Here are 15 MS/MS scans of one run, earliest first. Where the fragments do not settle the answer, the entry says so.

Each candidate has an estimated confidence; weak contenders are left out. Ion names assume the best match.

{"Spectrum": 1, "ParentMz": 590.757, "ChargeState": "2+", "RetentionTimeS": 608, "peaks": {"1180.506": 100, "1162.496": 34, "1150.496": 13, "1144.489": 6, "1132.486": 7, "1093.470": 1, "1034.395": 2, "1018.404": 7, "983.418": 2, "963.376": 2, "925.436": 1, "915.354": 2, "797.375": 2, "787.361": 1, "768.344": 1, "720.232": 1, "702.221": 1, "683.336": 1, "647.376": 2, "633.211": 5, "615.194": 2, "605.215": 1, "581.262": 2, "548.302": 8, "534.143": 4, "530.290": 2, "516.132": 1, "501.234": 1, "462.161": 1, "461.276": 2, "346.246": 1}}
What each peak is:
y_3 +KAK: 346.246
y_4 +D: 461.276
y_5 +S: 548.302
y_6 +V: 647.376
y_10: 1093.470
b_5: 534.143
b_6 +V: 633.211
b_7 +S: 720.232
b_9 +DK: 963.376
b_10 +A: 1034.395
y_5-H2O: 530.290
y_7-H2O: 768.344
b_5-H2O: 516.132
b_6-H2O: 615.194
b_7-H2O: 702.221
a_6: 605.215
parent: 1180.506
Proposed sequence: SGSYDVSDKAK, carrying an aluminium ion in place of three protons (+23.958 Da) at an undetermined site, 0.90

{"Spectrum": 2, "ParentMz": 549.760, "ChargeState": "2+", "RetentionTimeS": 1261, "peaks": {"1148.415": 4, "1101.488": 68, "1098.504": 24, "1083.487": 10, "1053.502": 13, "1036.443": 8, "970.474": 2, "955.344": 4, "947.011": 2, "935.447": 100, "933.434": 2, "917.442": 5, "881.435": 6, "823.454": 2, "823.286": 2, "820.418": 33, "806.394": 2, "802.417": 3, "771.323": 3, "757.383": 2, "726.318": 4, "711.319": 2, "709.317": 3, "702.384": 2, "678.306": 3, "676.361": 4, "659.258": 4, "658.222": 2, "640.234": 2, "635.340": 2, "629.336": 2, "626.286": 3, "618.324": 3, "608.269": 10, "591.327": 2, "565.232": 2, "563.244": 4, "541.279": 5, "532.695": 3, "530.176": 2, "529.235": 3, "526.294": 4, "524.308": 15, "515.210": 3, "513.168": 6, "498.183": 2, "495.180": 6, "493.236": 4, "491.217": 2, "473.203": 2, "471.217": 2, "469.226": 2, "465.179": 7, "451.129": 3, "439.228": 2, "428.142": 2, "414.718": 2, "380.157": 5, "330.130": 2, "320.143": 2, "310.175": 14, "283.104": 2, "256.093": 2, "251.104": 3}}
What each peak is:
y_2 +YK: 310.175
y_4 +TI: 524.308
y_7 +D[Dehydrated]AQ: 820.418
y_8 +D: 935.447
y_5-NH3: 635.340
y_7-H2O: 802.417
y_8-H2O: 917.442
b_7-H2O: 771.323
a_2: 251.104
parent: 1098.504
Proposed sequence: YDD[Dehydrated]AQTIYK, 0.85
Modifications: dehydration on D3; Backbone bonds with an ion: 4 of 8; Residues whose order the peaks leave open: D3-Q5, T6-I7, Y8-K9

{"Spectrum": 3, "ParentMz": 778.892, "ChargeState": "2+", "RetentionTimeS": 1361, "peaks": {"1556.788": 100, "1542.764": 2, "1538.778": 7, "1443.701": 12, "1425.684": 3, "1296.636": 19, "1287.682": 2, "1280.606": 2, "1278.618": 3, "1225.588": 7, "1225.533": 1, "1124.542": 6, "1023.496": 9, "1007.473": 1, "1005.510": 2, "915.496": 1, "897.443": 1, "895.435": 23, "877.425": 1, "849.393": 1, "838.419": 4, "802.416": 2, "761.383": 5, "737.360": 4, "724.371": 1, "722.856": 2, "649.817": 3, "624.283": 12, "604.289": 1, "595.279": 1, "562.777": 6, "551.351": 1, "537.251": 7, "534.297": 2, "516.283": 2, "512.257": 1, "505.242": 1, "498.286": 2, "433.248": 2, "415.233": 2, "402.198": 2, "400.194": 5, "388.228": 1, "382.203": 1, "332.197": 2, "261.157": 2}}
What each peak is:
y_4: 400.194
y_5 +H: 537.251
y_6 +S: 624.283
y_7 +L: 737.360
y_8 +T: 838.419
y_9 +G: 895.435
y_10 +Q: 1023.496
y_10^2: 512.257
y_11 +T: 1124.542
y_11^2: 562.777
y_12 +T: 1225.588
y_13 +A: 1296.636
y_14 +F: 1443.701
b_2 +IF: 261.157
b_3 +A: 332.197
b_4 +T: 433.248
b_5 +T: 534.297
y_9-H2O: 877.425
y_12-H2O^2: 604.289
y_13-H2O: 1278.618
y_14-H2O: 1425.684
b_4-H2O: 415.233
b_5-H2O: 516.283
b_8-H2O: 802.416
b_9-H2O: 915.496
parent: 1556.788
ATTQ internal: 402.198
Proposed sequence: IFATTQGTLSHAN[Ammonia-loss]GR, 0.70

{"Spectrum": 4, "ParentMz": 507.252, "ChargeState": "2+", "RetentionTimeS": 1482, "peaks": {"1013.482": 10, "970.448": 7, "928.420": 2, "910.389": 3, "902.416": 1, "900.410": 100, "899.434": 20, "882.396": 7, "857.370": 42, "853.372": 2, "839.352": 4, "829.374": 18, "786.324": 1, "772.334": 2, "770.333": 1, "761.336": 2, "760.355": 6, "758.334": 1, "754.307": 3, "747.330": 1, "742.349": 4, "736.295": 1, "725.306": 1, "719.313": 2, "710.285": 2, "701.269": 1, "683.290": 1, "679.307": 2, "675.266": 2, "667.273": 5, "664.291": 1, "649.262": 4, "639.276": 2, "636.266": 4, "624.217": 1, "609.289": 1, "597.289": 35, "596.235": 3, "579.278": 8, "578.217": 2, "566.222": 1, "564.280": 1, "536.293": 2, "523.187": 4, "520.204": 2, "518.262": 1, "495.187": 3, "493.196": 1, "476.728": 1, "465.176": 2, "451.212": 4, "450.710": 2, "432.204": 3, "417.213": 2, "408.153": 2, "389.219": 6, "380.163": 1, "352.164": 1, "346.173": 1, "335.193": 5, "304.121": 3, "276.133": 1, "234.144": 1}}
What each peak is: none
Proposed sequence: no reliable match

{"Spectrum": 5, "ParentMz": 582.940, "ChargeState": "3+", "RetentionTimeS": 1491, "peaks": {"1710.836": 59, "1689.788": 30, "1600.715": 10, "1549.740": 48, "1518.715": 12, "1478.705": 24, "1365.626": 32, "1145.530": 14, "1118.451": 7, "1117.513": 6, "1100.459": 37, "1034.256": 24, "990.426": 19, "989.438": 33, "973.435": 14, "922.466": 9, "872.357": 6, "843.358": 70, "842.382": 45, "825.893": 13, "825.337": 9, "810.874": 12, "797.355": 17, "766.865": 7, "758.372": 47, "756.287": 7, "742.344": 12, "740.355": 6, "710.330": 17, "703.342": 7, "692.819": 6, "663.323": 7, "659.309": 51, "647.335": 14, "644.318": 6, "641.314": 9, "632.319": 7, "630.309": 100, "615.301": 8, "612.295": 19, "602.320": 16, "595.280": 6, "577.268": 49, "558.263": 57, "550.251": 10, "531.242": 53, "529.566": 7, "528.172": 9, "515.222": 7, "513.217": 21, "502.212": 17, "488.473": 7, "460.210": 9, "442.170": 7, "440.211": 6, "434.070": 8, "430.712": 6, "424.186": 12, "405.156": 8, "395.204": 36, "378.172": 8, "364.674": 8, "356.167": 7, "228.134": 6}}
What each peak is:
y_3 +GYR: 395.204
y_4 +Y: 558.263
y_5 +T: 659.309
y_6^2 +S[Dehydrated]: 364.674
y_7 +N: 842.382
y_8 +F: 989.438
y_9 +Q: 1117.513
y_11^2 +AV: 644.318
b_4: 460.210
b_5 +A: 531.242
b_6 +V: 630.309
b_7 +Q: 758.372
b_11^2: 595.280
y_3-NH3: 378.172
y_5-H2O: 641.314
y_6-H2O: 710.330
y_9-H2O^2: 550.251
y_12-H2O^2: 692.819
y_14-H2O: 1600.715
b_6-H2O: 612.295
b_7-H2O: 740.355
a_6: 602.320
parent-NH3^3: 577.268
VQ internal: 228.134
Proposed sequence: KTDDAVQFNS[Dehydrated]TYGYR, 0.85; else KTDDAVQFNST[Dehydrated]YGYR, 0.05
Modifications: dehydration on S10; Backbone bonds with an ion: 9 of 14; Residues whose order the peaks leave open: K1-D4, G13-R15

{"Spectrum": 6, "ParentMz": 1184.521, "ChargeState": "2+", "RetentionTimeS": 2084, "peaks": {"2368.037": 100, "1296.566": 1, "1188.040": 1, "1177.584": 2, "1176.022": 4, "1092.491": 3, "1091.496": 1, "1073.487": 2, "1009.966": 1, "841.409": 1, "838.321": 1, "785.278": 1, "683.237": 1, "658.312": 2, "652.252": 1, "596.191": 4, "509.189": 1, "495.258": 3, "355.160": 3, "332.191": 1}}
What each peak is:
y_3 +NAK: 332.191
y_4 +Y: 495.258
y_5 +Y: 658.312
y_19^2: 1009.966
y_20^2 +Y: 1091.496
b_5: 596.191
b_6 +S: 683.237
b_12: 1296.566
parent-NH3^2: 1176.022
parent: 2368.037
Proposed sequence: ADYN[Deamidated]MSVGQSELASGQAYYNAK, 0.75; else ADYNMSVGQSELASGQ[Deamidated]AYYNAK, 0.05

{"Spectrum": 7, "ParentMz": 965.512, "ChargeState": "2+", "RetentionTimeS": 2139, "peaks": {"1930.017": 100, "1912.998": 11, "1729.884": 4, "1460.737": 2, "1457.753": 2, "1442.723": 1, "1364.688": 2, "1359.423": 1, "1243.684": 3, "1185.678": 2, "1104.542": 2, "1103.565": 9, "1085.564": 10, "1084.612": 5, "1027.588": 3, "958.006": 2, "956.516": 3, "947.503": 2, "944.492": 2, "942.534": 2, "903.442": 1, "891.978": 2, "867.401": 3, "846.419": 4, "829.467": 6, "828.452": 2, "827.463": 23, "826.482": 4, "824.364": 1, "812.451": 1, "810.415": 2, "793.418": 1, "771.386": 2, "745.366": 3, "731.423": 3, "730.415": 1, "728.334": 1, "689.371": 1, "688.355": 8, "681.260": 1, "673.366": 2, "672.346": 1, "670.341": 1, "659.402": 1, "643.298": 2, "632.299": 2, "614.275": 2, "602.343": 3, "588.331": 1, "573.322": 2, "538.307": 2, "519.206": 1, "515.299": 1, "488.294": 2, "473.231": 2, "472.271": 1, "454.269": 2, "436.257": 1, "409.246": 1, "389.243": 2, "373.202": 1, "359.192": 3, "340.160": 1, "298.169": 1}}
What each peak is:
y_3 +Q[Deamidated]IK: 389.243
y_5 +NV: 602.343
y_7 +GA: 730.415
y_8 +P: 827.463
y_10 +SL: 1027.588
y_11 +G: 1084.612
y_18: 1729.884
b_4: 359.192
b_5 +I: 472.271
b_6 +T: 573.322
b_7 +D: 688.355
b_8 +G: 745.366
b_9 +T: 846.419
b_10 +G: 903.442
b_12 +SL: 1103.565
b_16: 1442.723
b_5-H2O: 454.269
b_7-H2O: 670.341
b_12-H2O: 1085.564
parent-H2O^2: 956.516
parent: 1930.017
PGAN internal: 340.160
Proposed sequence: VTGTITDGTGSLPGANVQ[Deamidated]IK, 0.85; else VTGTITDGTGSLPGAN[Deamidated]VQIK, 0.10
Modifications: deamidation on Q18; Backbone bonds with an ion: 13 of 19; Residues whose order the peaks leave open: V1-T2, G3-T4, S11-L12, G14-A15, Q18-K20

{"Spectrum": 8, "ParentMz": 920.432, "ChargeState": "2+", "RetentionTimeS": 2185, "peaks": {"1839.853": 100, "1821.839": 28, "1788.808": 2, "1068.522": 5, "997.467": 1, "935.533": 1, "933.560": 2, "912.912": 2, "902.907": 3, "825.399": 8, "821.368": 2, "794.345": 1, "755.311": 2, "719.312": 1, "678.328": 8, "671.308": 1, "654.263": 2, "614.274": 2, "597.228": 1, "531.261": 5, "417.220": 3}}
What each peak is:
y_4: 417.220
y_5 +N: 531.261
y_6 +F: 678.328
y_7 +F: 825.399
y_10 +GSV: 1068.522
b_5: 614.274
b_6-NH3: 654.263
b_7-NH3: 755.311
parent: 1839.853
Proposed sequence: QAWNNGTGSVFFNGANR, 0.90
Modifications: none; Backbone bonds with an ion: 6 of 16; Termini: one end was not made by the enzyme; Residues whose order the peaks leave open: Q1-N5, G6-T7, G8-V10, G14-R17

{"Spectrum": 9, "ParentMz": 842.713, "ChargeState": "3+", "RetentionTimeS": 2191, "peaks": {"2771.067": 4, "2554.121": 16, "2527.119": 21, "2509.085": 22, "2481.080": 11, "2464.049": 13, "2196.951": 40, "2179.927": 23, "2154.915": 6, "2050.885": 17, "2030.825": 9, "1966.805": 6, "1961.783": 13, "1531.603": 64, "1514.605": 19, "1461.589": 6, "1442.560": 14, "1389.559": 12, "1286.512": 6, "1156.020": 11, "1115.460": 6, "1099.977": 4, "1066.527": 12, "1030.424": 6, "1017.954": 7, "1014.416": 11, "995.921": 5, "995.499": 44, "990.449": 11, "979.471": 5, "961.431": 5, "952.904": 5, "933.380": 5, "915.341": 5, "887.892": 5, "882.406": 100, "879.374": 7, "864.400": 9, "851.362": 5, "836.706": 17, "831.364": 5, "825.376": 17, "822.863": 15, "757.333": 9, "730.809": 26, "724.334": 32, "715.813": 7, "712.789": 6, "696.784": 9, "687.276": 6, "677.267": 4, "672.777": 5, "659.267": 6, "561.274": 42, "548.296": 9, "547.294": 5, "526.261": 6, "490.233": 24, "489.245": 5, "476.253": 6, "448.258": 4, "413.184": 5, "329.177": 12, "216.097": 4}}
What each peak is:
y_4: 490.233
y_5 +A: 561.274
y_6 +Y: 724.334
y_7 +T: 825.376
y_8 +G: 882.406
y_9 +L: 995.499
y_10 +A: 1066.527
y_20: 2050.885
y_22^2 +IF: 1156.020
b_2 +TN: 216.097
b_3 +I: 329.177
b_4 +F: 476.253
b_5 +A: 547.294
b_8 +DD[Cation:Al]N: 915.341
b_9 +V: 1014.416
b_13: 1389.559
b_15 +AA: 1531.603
y_8-H2O: 864.400
y_9-H2O^2: 489.245
y_19-H2O: 1961.783
y_21-H2O: 2179.927
b_14-H2O: 1442.560
b_15-NH3: 1514.605
a_4: 448.258
parent-H2O^3: 836.706
Proposed sequence: TNIFADDNVSSSNAALGTYASNNR and an aluminium ion in place of three protons (+23.958 Da), position not fixed by the fragments, 0.90

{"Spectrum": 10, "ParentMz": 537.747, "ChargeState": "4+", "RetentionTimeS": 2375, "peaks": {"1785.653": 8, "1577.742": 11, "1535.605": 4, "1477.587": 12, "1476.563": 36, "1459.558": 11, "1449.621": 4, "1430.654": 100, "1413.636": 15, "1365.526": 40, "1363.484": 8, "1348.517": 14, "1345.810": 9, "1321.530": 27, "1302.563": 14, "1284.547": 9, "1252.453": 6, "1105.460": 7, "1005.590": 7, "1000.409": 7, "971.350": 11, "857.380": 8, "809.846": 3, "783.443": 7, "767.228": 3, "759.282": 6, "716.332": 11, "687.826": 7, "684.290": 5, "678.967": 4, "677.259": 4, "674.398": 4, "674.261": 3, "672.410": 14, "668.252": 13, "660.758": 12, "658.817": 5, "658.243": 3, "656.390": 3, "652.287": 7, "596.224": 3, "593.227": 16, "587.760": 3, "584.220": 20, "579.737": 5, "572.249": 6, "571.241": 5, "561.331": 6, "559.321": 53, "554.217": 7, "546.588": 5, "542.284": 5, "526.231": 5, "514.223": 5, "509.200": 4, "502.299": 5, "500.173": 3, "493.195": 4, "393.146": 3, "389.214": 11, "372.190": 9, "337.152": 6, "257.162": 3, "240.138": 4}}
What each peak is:
y_3 +NQK: 389.214
y_4 +L: 502.299
y_5 +G: 559.321
y_6 +L: 672.410
y_11^2: 658.817
y_13 +GG: 1430.654
y_14 +F: 1577.742
b_5: 514.223
b_6 +G: 571.241
b_13: 1348.517
b_14 +Q: 1476.563
y_2-H2O: 257.162
y_3-NH3: 372.190
y_5-NH3: 542.284
y_7-NH3: 783.443
y_13-NH3: 1413.636
b_6-NH3: 554.217
b_14-NH3: 1459.558
Proposed sequence: LGDNNGFGGEVSYQLGLNQK with a calcium ion in place of two protons (+37.947 Da) (unlocalised), 0.40

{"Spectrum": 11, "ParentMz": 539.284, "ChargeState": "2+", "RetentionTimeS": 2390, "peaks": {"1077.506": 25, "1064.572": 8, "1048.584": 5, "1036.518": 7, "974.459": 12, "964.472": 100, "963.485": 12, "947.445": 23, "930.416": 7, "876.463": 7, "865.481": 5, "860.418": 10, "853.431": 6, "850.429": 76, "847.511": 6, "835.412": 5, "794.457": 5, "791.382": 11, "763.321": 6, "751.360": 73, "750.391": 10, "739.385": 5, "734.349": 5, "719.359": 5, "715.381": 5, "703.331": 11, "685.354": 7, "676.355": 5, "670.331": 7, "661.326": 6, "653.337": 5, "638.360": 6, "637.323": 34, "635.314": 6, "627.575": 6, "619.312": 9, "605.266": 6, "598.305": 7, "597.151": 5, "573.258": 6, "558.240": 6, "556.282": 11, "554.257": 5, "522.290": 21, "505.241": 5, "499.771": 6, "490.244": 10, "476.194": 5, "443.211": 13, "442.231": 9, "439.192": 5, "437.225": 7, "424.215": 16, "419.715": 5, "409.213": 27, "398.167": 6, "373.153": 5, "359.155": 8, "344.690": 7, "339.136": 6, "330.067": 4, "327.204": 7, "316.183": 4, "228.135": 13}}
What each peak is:
y_3 +FDK: 409.213
y_4 +L: 522.290
y_5 +N[Deamidated]: 637.323
y_6 +N: 751.360
y_7 +V: 850.429
y_8 +N: 964.472
b_2 +LN: 228.135
b_3 +V: 327.204
b_5 +NN[Deamidated]: 556.282
y_5-H2O: 619.312
y_6-NH3: 734.349
y_8-NH3: 947.445
b_4-NH3: 424.215
VNN[Deamidated]L internal: 442.231
Proposed sequence: LNVNN[Deamidated]LFDK, 0.90; else LNVN[Deamidated]NLFDK, 0.10
Modifications: deamidation on N5; Backbone bonds with an ion: 6 of 8; Residues whose order the peaks leave open: F7-K9

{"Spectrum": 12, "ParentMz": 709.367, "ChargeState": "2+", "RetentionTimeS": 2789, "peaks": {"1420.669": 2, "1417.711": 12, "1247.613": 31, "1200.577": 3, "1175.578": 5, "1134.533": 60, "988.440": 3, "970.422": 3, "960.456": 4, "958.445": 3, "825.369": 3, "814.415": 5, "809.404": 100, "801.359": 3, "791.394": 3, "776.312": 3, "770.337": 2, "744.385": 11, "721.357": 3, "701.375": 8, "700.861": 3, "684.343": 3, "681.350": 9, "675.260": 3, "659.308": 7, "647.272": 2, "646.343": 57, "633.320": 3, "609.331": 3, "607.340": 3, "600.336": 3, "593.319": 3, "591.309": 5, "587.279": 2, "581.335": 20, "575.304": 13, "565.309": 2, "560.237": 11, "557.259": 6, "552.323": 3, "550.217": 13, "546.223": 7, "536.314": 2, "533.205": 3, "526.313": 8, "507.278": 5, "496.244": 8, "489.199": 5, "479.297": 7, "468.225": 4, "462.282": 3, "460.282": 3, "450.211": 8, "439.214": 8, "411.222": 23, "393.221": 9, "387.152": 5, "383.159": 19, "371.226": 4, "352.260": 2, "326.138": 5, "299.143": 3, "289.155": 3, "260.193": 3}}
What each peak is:
y_2 +IK: 260.193
y_4 +AE: 460.282
y_5 +D: 575.304
y_6 +A: 646.343
y_7 +Y: 809.404
y_10 +N[Ammonia-loss]DI: 1134.533
y_11 +L: 1247.613
b_5: 496.244
b_6 +I: 609.331
b_9 +YAD: 958.445
y_3-H2O: 371.226
y_7-H2O: 791.394
b_6-H2O: 591.309
parent-NH3^2: 700.861
ADAE internal: 387.152
N[Ammonia-loss]DIY internal: 489.199
Proposed sequence: GLLN[Ammonia-loss]DIYADAEIK, 0.70

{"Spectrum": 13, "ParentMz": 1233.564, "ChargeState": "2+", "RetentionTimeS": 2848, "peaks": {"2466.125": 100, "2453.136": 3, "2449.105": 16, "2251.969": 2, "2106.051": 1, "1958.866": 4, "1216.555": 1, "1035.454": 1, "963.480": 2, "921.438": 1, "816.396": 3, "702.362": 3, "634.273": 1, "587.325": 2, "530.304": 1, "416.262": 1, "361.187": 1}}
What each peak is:
y_3 +IQR: 416.262
y_4 +N: 530.304
y_5 +G: 587.325
y_6 +N[Deamidated]: 702.362
y_7 +N: 816.396
y_8 +F: 963.480
y_18: 1958.866
b_3 +VNF: 361.187
b_9: 921.438
b_10 +N: 1035.454
parent: 2466.125
Proposed sequence: VNFFGNAGNNFGTYFNN[Deamidated]GNIQR, 0.85
Modifications: deamidation on N17; Backbone bonds with an ion: 10 of 21; Residues whose order the peaks leave open: V1-F3, G5-N9, F11-Y14, I20-R22

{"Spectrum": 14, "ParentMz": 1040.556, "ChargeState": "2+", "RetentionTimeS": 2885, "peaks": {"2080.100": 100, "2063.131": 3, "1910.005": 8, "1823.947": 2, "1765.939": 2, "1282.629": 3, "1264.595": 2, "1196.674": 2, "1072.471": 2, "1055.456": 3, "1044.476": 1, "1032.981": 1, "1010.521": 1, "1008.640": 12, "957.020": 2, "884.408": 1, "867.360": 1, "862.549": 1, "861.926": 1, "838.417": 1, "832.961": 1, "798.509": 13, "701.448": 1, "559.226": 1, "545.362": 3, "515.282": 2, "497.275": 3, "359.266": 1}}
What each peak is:
y_3 +LVK: 359.266
y_5 +SV: 545.362
y_7 +GV: 701.448
y_8 +P: 798.509
y_10 +PL: 1008.640
y_17^2: 832.961
y_18 +T: 1765.939
y_20 +SG: 1910.005
b_6: 515.282
b_10: 884.408
b_12 +GM: 1072.471
b_14 +PL: 1282.629
b_6-H2O: 497.275
b_12-NH3: 1055.456
b_14-H2O: 1264.595
a_12: 1044.476
parent: 2080.100
Proposed sequence: AVSGTVSD[Dehydrated]NAGMPLPGVSVLVK, 0.20; else AVSGTVS[Dehydrated]DNAGMPLPGVSVLVK, 0.20

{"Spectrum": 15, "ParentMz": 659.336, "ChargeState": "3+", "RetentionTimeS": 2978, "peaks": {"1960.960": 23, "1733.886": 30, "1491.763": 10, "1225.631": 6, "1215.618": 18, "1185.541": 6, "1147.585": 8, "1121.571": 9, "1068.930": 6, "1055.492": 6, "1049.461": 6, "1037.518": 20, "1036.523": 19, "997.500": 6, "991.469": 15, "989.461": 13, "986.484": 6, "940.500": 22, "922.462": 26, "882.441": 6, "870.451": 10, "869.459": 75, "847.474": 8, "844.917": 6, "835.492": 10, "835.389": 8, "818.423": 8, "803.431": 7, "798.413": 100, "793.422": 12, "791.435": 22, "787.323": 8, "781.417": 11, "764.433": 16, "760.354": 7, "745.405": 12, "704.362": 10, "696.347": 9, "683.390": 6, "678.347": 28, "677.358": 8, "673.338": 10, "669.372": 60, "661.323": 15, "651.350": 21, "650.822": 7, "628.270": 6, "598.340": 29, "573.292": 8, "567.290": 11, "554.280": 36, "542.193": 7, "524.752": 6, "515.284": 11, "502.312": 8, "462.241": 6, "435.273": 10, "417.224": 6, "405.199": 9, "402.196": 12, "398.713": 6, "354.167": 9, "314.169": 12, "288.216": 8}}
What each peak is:
y_3 +FLR: 435.273
y_4 +Y: 598.340
y_5 +A: 669.372
y_6 +E: 798.413
y_7 +A: 869.459
y_8 +A: 940.500
b_3 +SK[Carbamidomethyl]E: 402.196
b_4 +I: 515.284
b_5 +Y: 678.347
b_6 +L: 791.435
b_7 +M: 922.462
b_8 +N: 1036.523
b_9^2 +A: 554.280
b_14^2: 844.917
y_8-NH3^2: 462.241
y_9-NH3: 1037.518
b_5-NH3: 661.323
Proposed sequence: SK[Carbamidomethyl]EIYLMNAAEAYFLR, 0.60; else SKE[Carbamidomethyl]IYLMNAAEAYFLR, 0.05; else [Carbamidomethyl]-SKEIYLMNAAEAYFLR, 0.05

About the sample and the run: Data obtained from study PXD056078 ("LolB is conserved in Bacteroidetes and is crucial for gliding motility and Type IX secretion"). The sample originates from Flavobacterium johnsoniae. Outer membrane fractions of Flavobacterium johnsoniae wild type and lolA1 or lolB1 deletion strains grown in rich CYE medium were compared by label-free proteomics. The aim was to see which outer membrane proteins and lipoproteins, especially gliding and Type IX secretion components, depend on LolA1 and LolB1. Proteins were subjected to digestion with trypsin. Acquisition instrument: timsTOF Pro.